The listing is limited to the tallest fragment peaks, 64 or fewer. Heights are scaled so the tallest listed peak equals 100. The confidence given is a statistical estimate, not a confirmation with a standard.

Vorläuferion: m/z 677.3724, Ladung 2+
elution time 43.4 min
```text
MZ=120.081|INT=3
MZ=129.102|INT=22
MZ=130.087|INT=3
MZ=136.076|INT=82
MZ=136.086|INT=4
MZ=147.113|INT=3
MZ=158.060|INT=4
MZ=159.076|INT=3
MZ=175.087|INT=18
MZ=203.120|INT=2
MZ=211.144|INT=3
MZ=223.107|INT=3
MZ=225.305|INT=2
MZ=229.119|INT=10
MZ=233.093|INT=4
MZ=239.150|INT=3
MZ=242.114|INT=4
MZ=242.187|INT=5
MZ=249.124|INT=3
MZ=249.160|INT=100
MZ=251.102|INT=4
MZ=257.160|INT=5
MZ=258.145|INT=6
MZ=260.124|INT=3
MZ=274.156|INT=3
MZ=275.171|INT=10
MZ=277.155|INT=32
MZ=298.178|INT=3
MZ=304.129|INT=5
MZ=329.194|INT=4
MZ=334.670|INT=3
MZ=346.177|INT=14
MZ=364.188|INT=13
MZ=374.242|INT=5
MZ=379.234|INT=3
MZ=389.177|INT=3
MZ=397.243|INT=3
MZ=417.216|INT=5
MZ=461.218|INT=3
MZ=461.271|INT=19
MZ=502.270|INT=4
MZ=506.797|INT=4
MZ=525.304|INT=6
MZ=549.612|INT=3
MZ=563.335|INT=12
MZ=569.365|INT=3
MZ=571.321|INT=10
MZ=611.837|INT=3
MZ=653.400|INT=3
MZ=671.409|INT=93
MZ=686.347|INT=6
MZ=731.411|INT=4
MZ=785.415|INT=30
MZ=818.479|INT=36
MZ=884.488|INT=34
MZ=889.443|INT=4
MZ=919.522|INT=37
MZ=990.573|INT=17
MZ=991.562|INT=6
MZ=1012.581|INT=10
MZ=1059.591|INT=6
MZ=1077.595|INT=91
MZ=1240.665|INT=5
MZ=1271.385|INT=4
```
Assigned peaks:
  147.11 y1 +K
  275.17 y2 +Q
  374.24 y3 +V
  461.27 y4 +S
  671.41 y6 +PL
  818.48 y7 +F
  919.52 y8 +T
  990.57 y9 +A
  1077.60 y10 +S
  1240.67 y11 +Y
  277.16 b2 +LY
  364.19 b3 +S
  129.10 y1-H2O
  130.09 y1-NH3
  257.16 y2-H2O
  258.15 y2-NH3
  653.40 y6-H2O
  1059.59 y10-H2O
  611.84 y11-H2O²⁺
  346.18 b3-H2O
  417.22 b4-H2O
  249.16 a2
  159.08 int(SA)
  211.14 int(PL)
  223.11 int(YS-CO)
  233.09 int(YS-H2O)
  242.11 int(SAT-H2O)
  249.12 int(TF)
  251.10 int(YS)
  260.12 int(SAT)
  298.18 int(PLS)
  397.24 int(PLSV)
  525.30 int(PLSVQ)
  120.08 imm. F
  136.08 imm. Y
Peptide call: LYSATFPLSVQK
Confidence: very high
Alternative assignments: -
Modified residues: none | Chemical formula: C64H100N14O18 | Mass error: -2.8 ppm | Bond coverage: 10 of 11 | Source protein: Probable ATP-dependent RNA helicase DDX6 (DDX6, P26196) | Residues: 275-286 | Measured neutral mass: 1352.730 Da | Residues whose order the peaks leave open: P7-L8

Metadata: Species sampled: Homo sapiens. MS2 fragmentation method: HCD.